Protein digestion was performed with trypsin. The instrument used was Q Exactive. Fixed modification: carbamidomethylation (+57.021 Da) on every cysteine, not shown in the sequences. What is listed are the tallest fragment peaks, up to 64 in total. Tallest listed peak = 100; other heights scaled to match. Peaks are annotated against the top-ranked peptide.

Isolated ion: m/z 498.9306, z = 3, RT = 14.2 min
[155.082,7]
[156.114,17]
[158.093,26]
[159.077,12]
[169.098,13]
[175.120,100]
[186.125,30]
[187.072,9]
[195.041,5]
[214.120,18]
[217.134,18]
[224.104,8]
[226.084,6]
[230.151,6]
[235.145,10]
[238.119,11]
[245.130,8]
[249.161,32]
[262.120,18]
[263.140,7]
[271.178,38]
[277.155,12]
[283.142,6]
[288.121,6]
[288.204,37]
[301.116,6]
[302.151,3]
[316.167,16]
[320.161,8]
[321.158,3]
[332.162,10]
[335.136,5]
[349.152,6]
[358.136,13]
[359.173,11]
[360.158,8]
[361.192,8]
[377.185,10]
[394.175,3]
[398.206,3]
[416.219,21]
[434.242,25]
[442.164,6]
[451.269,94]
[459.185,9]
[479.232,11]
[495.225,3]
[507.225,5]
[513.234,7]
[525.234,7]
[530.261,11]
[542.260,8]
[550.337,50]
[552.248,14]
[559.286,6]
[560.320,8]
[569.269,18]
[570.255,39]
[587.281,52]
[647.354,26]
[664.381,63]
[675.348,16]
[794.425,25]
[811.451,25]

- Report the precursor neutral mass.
  From (m/z − 1.00728) × 3 we get 1493.770 Da.

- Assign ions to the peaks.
  155.08 = int. GP, 158.09 = y1-NH3, 159.08 = int. TG, 175.12 = y1, 186.13 = int. NV-CO, 187.07 = int. GE, 214.12 = int. NV, 217.13 = int. PF-CO, 230.15 = b2, 235.15 = int. VY-CO, 245.13 = int. PF, 249.16 = int. YL-CO, 262.12 = int. FN, 263.14 = int. VY, 271.18 = y2-NH3, 277.16 = int. YL, 288.12 = int. TGE, 288.20 = y2, 301.12 = int. GEN, 302.15 = int. GPF, 358.14 = int. GENG, 359.17 = int. PFN, 377.19 = int. NVY, 398.21 = b4-H2O, 416.22 = b4, 434.24 = y3-NH3, 451.27 = y3, 513.23 = b5-NH3, 530.26 = b5, 550.34 = y4, 559.29 = a6, 569.27 = b6-H2O, 570.26 = b6-NH3, 587.28 = b6, 647.35 = y5-NH3, 664.38 = y5, 794.43 = y6-NH3, 811.45 = y6

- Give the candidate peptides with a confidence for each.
  1) KTGENGPFNVYLR (prob. 0.99)

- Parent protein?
  Lipocalin/cytosolic fatty-acid binding domain-containing protein (LOC108634314, A0A452FCY4, Capra hircus), residues 49 to 61; the same sequence is also encoded elsewhere (other genes: 4).

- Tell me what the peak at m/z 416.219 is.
  The identity of the m/z 416.219 peak is b4: the first 4 residues (KTGE), charge 1+.

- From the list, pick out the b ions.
  b2, b4, b5 and b6.

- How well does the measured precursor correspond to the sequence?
  Calc. m/z 498.9282, error +4.9 ppm.